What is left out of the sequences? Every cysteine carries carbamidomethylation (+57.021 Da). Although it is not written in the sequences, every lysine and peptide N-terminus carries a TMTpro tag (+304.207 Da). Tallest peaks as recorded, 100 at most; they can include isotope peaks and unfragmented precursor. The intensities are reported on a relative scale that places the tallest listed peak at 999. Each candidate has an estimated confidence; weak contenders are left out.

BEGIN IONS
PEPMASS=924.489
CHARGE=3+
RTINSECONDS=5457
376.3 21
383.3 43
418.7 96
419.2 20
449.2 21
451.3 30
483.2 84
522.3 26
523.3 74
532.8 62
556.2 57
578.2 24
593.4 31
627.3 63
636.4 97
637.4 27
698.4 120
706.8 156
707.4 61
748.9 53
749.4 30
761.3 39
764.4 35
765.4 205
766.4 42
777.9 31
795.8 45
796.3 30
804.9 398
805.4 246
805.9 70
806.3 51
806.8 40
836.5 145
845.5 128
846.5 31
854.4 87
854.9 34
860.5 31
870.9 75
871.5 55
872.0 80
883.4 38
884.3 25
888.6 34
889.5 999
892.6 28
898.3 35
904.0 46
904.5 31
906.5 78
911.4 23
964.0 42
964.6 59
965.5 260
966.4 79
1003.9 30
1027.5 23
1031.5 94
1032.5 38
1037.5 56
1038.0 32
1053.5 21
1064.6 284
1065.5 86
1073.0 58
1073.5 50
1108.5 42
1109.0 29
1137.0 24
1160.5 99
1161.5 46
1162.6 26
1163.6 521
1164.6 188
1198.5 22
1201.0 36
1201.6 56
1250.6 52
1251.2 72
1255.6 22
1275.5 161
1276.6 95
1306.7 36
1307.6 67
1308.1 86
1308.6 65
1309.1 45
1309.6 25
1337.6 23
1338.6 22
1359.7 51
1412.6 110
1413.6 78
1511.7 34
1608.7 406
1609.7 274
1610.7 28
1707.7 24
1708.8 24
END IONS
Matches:
1. AFIEAEVVPVHDEWFAAGQVPR | 99%
Elemental formula: C123[13C]7H192N30[15N]2O35; Calculated mass: 2770.4403 Da; Matched intensity: 62%; Bonds covered: 19 of 21; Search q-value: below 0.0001; From protein: Butyryl-CoA dehydrogenase (KY5_2914c, A0A291Q8H4); Residues: 19-40; Organism: Streptomyces formicae; Order not fixed by the main ion series: Q19-V20, P21-R22
Identified fragments: 376.3 (b1), 418.7 (b5²⁺), 483.2 (b6²⁺), 523.3 (b2), 556.2 (y5), 627.3 (y6), 636.4 (b3), 637.4 (b3 13C), 698.4 (y7), 706.8 (y12²⁺), 748.9 (b11²⁺), 765.4 (b4), 766.4 (b4 13C), 804.9 (y14²⁺), 836.5 (b5), 845.5 (y8), 846.5 (y8 13C), 854.4 (y15²⁺), 870.9 (b13²⁺), 904.0 (y16²⁺), 964.0 (b14²⁺), 965.5 (b6), 966.4 (b6 13C), 1003.9 (y18²⁺), 1031.5 (y9), 1032.5 (y9 13C), 1037.5 (b15²⁺), 1064.6 (b7), 1065.5 (b7 13C), 1073.0 (b16²⁺), 1108.5 (b17²⁺), 1137.0 (b18²⁺), 1160.5 (y10), 1161.5 (y10 13C), 1163.6 (b8), 1164.6 (b8 13C), 1250.6 (b20²⁺), 1275.5 (y11), 1276.6 (y11 13C), 1359.7 (b10), 1412.6 (y12), 1413.6 (y12 13C), 1511.7 (y13), 1608.7 (y14), 1609.7 (y14 13C), 1707.7 (y15), 1708.8 (y15 13C)

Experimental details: Derived from Streptomyces formicae. Sample conditions: material: whole-cell biomass; medium: SFM agar; time: 5 days growth. Proteolysis: trypsin. Acquisition: CID on Orbitrap Eclipse. Fragment m/z values are accurate only to about 0.5.